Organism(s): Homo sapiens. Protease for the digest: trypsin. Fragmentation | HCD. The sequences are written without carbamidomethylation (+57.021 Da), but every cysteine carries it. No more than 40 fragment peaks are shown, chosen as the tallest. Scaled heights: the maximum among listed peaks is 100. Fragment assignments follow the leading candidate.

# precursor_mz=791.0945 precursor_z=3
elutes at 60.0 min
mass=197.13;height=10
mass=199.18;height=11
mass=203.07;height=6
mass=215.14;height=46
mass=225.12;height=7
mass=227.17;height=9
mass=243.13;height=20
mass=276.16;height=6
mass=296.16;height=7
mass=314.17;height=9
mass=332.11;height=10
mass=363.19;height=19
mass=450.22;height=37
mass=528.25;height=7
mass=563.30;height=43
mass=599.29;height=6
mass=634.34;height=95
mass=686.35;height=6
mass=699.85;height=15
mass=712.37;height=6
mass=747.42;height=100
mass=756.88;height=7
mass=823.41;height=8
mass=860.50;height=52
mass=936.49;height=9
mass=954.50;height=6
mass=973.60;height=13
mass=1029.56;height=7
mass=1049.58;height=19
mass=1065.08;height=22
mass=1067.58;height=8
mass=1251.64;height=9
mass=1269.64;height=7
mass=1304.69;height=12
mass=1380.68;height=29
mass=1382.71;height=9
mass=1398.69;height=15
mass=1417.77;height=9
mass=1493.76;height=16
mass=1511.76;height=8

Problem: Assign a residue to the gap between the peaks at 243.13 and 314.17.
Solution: gap=71.04; residue=alanine (A); residue mass=71.04

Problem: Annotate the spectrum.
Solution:
- 276.16: y2
- 363.19: y3
- 450.22: y4
- 563.30: y5
- 634.34: y6
- 747.42: y7
- 860.50: y8
- 1304.69: y12
- 1417.77: y13
- 1029.56: y18++
- 1065.08: y19++
- 243.13: b2
- 314.17: b3
- 954.50: b8
- 1067.58: b9
- 1269.64: b11
- 1398.69: b12
- 699.85: b12++
- 1511.76: b13
- 225.12: b2-H2O
- 296.16: b3-H2O
- 686.35: b6-H2O
- 823.41: b7-H2O
- 936.49: b8-H2O
- 1049.58: b9-H2O
- 1251.64: b11-H2O
- 1380.68: b12-H2O
- 1493.76: b13-H2O
- 215.14: a2
- 199.18: internal LL-CO
- 203.07: internal SD
- 227.17: internal LL
- 332.11: internal SDE
- 528.25: internal LNYH

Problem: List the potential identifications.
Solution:
* ELALNYHLLSDELLLALSSEK, probability 99%

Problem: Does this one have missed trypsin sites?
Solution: No missed cleavages.

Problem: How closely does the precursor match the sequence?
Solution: Computed m/z 791.0967, giving -2.8 ppm error.

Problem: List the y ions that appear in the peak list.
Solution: y2, y3, y4, y5, y6, y7, y8, y12, y13, y18 and y19.

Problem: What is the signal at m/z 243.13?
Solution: The peak at m/z 243.13 is assigned to b2, which represents the first 2 residues (EL), charge 1+.